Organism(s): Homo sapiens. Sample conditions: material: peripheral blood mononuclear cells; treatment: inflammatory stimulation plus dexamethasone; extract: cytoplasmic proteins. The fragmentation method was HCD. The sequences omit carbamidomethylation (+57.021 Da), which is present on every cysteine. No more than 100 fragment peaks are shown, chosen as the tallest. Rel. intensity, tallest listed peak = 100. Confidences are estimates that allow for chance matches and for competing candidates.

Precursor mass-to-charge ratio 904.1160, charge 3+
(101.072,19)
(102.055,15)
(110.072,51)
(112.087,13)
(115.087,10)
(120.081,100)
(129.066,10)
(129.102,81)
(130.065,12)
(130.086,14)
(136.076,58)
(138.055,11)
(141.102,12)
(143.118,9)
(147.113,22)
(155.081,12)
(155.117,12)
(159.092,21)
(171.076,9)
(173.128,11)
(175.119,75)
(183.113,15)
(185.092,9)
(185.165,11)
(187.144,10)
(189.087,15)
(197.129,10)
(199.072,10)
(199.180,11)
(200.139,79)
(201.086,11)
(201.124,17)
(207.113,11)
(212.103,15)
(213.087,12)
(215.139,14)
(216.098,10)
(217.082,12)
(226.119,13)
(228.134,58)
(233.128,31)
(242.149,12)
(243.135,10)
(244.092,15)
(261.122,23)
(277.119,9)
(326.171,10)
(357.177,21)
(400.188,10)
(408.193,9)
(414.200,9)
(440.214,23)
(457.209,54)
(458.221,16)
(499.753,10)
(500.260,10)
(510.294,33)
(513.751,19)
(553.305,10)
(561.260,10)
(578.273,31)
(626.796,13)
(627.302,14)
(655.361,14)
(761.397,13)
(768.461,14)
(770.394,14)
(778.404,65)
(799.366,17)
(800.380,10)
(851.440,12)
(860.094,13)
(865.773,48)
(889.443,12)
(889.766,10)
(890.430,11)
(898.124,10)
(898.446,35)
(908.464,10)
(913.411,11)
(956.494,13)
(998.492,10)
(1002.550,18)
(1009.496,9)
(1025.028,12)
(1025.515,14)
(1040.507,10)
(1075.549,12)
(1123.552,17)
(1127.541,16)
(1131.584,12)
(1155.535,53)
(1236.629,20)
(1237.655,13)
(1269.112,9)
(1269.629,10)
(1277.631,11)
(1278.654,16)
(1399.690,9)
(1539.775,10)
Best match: DTSTRTHNLEPYFESFINNLRR
Confidence: strong
Lower-ranked matches: n/a
Modified residues: none | Formula: C118H180N36O38 | Bond coverage: 11 of 21 | From protein: Keratin, type II cytoskeletal 1 (KRT1, P04264) | Protein's organism: Homo sapiens | Neutral mass: 2709.326 Da
Assignments: 102.055 is imm. E | 110.072 is imm. H | 112.087 is imm. R-NH3 | 120.081 is imm. F | 136.076 is imm. Y | 175.119 is y1 | 189.087 is a2 | 199.072 is b2-H2O | 200.139 is internal NL-CO | 215.139 is internal LE-CO | 217.082 is b2 | 228.134 is internal NL | 233.128 is internal PY-CO | 243.135 is internal LE | 261.122 is internal PY | 277.119 is internal FE | 357.177 is internal NLE | 400.188 is b7^2 | 408.193 is internal PYF | 457.209 is b8^2 | 510.294 is y8^2 | 513.751 is b9^2 | 561.260 is b5 | 578.273 is b10^2 | 626.796 is b11^2 | 627.302 is b11^2+i | 655.361 is y5-NH3 | 778.404 is y12^2 | 799.366 is b7 | 865.773 is y21^3 | 898.124 is parent-H2O^3 | 898.446 is parent-NH3^3 | 913.411 is b8 | 956.494 is y15^2 | 1002.550 is y8-NH3 | 1025.028 is y16^2 | 1075.549 is y17^2 | 1127.541 is a10 | 1131.584 is y9-NH3 | 1155.535 is b10 | 1278.654 is y10-NH3